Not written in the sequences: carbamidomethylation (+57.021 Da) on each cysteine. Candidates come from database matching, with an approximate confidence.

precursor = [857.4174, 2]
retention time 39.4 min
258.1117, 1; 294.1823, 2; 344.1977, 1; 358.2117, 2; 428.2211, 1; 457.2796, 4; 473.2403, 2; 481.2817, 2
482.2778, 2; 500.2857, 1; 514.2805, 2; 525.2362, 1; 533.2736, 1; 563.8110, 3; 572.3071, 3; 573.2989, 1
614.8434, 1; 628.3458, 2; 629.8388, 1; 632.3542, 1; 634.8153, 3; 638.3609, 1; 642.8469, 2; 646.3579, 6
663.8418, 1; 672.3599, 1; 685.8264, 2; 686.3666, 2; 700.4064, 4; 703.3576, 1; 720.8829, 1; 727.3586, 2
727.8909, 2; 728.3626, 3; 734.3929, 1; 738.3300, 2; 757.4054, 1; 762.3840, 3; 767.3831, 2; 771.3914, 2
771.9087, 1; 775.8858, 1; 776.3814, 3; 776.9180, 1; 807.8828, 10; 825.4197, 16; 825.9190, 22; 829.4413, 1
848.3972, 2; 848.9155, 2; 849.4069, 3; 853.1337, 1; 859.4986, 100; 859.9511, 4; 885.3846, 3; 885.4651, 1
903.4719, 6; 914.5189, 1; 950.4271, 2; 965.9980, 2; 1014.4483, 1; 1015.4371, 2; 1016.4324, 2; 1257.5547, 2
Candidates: {"VPFLDKEFM(ox)DVAMR": "65%", "VPFLDKEFMDVAM(ox)R": "25%"}
The site of the modification is ambiguous.
Observed mass: 1712.820 Da
What each peak is, assuming the first: y6 738.3300; y7 885.3846; y8 1014.4483; y10 1257.5547; y11²⁺ 685.8264; y13²⁺ 807.8828; b3 344.1977; b4 457.2796; b5 572.3071; b6 700.4064; b7 829.4413; y13-CH4SO²⁺ 775.8858; precursor-CH4SO²⁺ 825.4197; precursor-NH3²⁺ 848.9155; precursor-CH4SO²⁺ iso1 825.9190

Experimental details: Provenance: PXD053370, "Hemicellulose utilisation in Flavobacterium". Organism of origin: Flavobacterium sp. F52. Conditions of this sample: strain: DSM2064 (UW101); material: whole cells; medium: minimal A medium with glucose. Enzymatic digestion was performed using trypsin. Data were collected on Orbitrap Fusion.